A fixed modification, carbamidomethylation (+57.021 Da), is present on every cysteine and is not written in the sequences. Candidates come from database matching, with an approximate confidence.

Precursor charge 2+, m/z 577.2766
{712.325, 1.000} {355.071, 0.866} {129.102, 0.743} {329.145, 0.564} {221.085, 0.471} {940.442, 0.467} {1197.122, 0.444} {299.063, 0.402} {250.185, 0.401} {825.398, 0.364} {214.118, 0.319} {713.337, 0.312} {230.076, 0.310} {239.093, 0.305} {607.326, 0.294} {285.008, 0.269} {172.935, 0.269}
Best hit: VNDISFESSR (fairly high, 90%)
Chemical formula: C48H76N14O19
Calculated mass: 1152.5411 Da
Precursor error: -2.1 ppm
Ion assignments:
- 214.12: b2
- 329.15: b3
- 712.33: y6
- 940.44: y8

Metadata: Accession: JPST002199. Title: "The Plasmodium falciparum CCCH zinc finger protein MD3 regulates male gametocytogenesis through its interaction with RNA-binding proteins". The digestion used trypsin. Fragmentation was carried out by HCD.